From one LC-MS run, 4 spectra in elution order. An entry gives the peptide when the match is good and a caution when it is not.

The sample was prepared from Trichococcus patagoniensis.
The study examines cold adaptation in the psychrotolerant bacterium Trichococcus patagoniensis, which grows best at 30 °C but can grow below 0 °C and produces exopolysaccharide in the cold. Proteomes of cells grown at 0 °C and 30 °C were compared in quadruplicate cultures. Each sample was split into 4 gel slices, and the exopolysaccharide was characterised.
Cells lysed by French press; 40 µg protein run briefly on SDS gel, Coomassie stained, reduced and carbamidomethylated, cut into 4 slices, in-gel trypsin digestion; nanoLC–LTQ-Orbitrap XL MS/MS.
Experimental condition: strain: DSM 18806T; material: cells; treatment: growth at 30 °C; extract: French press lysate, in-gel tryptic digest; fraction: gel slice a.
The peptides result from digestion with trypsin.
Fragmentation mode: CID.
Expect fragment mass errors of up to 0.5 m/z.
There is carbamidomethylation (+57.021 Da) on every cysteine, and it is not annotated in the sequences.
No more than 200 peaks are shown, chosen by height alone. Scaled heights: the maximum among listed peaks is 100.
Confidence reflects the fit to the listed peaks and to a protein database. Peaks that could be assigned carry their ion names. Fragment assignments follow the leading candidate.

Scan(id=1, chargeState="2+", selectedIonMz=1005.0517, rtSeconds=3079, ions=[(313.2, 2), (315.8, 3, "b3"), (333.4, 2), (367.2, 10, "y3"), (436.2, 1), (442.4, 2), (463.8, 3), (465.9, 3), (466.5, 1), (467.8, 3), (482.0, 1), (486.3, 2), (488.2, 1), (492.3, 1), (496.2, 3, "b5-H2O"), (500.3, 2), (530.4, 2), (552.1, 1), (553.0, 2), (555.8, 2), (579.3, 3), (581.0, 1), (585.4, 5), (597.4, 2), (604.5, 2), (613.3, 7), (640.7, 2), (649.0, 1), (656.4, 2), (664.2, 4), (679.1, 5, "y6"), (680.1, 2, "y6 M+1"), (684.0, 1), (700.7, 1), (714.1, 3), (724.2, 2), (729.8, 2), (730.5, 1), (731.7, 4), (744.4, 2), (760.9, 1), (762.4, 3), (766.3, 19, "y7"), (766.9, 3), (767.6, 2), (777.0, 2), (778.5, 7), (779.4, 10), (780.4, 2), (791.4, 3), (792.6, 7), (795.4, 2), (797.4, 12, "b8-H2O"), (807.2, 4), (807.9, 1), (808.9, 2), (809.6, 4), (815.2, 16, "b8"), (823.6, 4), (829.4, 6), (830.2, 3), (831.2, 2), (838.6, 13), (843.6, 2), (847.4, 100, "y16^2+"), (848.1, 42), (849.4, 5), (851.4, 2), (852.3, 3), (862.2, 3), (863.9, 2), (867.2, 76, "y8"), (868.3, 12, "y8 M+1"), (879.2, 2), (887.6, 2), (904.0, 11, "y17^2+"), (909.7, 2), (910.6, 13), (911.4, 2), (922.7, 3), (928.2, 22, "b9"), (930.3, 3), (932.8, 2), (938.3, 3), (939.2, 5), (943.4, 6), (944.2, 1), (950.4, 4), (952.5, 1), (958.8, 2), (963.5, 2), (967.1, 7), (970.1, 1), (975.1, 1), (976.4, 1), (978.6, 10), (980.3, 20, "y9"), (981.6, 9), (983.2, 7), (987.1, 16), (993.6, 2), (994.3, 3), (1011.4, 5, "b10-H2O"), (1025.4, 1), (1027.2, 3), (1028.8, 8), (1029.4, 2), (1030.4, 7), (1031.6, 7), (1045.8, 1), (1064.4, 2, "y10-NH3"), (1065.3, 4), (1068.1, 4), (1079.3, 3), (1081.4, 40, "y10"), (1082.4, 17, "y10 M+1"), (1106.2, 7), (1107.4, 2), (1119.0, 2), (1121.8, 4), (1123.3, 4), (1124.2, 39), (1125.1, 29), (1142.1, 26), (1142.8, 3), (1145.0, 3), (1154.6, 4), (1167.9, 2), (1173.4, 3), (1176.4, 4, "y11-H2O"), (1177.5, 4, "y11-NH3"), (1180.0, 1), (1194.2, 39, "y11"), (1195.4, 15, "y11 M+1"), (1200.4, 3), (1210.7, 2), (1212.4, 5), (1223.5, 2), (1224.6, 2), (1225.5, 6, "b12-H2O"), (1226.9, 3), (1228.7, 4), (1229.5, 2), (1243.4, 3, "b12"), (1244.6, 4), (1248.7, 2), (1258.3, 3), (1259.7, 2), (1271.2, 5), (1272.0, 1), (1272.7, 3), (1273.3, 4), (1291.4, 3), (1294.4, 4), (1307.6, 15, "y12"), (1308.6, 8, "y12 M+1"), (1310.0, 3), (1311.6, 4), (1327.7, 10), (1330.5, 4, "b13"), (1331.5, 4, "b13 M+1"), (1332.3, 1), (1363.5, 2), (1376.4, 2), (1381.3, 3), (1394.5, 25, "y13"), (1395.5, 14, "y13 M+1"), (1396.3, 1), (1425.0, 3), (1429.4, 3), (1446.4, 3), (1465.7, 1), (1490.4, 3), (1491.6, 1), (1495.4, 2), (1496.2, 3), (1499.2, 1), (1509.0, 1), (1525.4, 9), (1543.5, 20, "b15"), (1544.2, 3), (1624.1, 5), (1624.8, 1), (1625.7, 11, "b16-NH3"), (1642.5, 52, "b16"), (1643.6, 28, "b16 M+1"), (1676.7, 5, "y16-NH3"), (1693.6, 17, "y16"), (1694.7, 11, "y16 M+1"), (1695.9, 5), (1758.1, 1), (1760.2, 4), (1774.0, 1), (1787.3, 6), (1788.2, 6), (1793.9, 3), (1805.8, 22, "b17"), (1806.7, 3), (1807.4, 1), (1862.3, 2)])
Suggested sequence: N[Deamidated]SIPTTSILTITSNVVYGK
P(correct): 99%
Modifications: deamidation on N1; Calculated monoisotopic mass: 2008.0728 Da; Precursor neutral mass: 2008.089 Da

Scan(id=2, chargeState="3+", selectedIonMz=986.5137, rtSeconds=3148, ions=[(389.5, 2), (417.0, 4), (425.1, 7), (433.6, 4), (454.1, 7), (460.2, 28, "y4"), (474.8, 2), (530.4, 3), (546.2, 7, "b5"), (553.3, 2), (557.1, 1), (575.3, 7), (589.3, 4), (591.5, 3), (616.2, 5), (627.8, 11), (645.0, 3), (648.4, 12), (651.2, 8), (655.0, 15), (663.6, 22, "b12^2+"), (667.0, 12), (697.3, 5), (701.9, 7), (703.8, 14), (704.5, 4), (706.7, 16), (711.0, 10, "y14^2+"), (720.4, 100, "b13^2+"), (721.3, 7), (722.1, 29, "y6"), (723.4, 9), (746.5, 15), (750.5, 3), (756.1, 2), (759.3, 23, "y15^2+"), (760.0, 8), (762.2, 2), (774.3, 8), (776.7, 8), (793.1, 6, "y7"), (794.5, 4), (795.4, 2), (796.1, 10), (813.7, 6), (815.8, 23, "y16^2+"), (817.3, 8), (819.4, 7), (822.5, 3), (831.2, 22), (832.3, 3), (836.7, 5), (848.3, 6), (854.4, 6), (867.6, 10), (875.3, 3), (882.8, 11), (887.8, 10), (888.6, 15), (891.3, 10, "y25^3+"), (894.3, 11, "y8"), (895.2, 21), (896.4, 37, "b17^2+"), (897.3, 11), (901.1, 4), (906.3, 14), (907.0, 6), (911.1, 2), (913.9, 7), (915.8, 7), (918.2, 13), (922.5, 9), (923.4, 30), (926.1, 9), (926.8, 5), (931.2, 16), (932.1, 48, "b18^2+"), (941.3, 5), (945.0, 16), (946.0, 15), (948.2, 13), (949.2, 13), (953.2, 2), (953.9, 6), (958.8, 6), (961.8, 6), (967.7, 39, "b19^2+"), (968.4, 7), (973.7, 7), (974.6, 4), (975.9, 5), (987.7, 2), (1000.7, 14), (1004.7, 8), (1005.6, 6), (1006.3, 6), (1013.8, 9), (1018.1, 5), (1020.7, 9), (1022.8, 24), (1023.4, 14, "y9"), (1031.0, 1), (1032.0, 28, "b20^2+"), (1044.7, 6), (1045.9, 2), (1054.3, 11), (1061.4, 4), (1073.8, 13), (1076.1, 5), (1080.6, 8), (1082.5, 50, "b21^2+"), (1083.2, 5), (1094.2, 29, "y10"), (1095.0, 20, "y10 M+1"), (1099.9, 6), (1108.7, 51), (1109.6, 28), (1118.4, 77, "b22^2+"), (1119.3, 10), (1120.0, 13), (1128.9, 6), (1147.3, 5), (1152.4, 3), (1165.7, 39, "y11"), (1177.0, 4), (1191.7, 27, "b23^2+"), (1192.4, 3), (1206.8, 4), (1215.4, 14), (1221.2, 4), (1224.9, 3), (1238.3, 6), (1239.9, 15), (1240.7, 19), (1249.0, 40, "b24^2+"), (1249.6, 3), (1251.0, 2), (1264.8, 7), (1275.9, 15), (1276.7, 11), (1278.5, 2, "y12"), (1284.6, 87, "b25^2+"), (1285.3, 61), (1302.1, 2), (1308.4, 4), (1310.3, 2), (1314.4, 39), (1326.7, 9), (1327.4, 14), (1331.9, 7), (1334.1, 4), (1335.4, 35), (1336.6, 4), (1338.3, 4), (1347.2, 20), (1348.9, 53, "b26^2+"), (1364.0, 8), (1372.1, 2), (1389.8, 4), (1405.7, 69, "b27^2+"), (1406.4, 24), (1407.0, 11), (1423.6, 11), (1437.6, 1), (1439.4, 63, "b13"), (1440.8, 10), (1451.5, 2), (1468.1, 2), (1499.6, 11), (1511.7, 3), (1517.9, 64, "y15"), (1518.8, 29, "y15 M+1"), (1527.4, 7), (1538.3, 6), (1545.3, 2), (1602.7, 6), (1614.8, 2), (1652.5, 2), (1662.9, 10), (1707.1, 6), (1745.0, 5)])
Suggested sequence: TIAM[Oxidation]INKYFGGNIPAALAAETAFDAELK picked at isotope +1
P(correct): 99%
Modifications: oxidation on M4; Calculated monoisotopic mass: 2955.5052 Da; Precursor neutral mass: 2956.519 Da (M+1 peak)

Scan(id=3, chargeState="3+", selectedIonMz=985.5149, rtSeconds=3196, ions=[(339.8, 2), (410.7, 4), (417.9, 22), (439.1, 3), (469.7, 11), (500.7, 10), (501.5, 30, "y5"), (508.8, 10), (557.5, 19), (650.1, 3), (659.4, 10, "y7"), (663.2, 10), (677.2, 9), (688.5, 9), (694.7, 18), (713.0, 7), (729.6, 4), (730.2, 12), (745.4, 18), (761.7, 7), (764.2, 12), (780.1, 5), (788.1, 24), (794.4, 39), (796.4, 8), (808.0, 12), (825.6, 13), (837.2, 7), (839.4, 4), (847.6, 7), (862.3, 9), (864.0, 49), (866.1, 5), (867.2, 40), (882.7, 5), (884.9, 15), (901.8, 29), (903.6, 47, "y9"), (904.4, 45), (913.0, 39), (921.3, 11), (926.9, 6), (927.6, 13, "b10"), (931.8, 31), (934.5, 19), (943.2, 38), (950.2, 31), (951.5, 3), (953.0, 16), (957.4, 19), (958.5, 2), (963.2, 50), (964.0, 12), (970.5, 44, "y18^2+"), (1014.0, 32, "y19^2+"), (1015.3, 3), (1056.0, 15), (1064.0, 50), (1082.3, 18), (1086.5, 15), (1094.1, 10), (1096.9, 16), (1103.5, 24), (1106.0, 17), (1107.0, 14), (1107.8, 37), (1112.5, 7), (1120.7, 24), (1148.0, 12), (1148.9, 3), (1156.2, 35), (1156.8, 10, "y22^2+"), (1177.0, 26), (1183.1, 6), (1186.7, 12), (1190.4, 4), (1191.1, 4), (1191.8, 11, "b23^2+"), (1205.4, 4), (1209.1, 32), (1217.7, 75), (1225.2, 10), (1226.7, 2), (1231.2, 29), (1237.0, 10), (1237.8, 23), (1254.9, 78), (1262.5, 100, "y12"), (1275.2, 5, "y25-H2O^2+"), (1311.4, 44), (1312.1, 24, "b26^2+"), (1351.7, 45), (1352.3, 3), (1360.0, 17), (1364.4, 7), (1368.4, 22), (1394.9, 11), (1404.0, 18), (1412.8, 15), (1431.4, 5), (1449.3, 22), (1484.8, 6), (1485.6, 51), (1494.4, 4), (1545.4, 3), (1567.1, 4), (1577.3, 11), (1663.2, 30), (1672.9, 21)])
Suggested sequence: TGDIAIAAITSCTNTSNPYVMLSAGLLAK picked at isotope +1
P(correct): 60%
Precursor neutral mass: 2953.523 Da (M+1 peak)

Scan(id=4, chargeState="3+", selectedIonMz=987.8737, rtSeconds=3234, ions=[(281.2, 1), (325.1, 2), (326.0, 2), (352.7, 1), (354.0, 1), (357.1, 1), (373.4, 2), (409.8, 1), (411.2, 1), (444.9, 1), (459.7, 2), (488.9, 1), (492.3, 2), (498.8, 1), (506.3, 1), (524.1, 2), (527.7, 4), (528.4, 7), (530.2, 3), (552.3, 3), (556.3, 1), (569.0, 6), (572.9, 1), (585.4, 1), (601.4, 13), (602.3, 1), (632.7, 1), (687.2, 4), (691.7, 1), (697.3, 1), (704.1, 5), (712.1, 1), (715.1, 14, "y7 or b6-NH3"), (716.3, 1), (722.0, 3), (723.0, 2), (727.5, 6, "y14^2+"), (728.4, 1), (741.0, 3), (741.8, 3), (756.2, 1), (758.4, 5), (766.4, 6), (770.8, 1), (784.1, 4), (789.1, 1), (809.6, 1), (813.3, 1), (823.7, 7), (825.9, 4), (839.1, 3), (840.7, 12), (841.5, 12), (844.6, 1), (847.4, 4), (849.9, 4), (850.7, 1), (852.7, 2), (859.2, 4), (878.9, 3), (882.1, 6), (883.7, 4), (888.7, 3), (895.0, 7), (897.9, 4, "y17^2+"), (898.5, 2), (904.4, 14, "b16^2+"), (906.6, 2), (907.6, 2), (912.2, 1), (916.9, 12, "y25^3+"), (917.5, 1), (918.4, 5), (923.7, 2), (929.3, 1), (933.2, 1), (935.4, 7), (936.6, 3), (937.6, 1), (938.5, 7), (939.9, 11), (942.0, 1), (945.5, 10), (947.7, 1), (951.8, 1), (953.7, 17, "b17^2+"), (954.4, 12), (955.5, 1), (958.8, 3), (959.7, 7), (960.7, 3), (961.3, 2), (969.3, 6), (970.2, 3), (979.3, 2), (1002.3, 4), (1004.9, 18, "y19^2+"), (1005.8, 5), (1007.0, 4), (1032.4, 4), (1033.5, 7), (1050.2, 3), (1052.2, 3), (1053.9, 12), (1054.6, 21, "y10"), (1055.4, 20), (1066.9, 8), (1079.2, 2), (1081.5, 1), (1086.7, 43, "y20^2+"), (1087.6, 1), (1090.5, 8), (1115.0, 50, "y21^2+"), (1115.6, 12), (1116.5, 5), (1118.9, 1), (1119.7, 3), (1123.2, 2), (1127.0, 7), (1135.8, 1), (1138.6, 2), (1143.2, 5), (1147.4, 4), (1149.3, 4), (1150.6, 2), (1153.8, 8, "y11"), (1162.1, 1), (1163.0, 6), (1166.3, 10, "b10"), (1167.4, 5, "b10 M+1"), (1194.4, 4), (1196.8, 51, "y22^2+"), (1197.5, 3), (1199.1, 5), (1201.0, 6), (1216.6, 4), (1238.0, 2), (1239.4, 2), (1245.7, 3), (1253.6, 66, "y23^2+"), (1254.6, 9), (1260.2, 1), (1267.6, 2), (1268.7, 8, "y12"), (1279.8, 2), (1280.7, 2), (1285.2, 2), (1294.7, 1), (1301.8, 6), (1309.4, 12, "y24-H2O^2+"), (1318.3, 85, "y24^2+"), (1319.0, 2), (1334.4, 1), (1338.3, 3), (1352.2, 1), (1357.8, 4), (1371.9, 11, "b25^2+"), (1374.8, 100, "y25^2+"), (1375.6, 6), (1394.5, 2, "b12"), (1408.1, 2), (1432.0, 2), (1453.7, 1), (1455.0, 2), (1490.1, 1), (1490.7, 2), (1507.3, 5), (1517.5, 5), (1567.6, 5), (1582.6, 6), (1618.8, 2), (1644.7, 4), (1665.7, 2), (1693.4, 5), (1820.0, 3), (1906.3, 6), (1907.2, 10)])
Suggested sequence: VLLENYGYDVIDLGKDVPIEEVVAVAK picked at isotope +1
P(correct): 99%
Modifications: none; Calculated monoisotopic mass: 2959.5794 Da; Precursor neutral mass: 2960.599 Da (M+1 peak)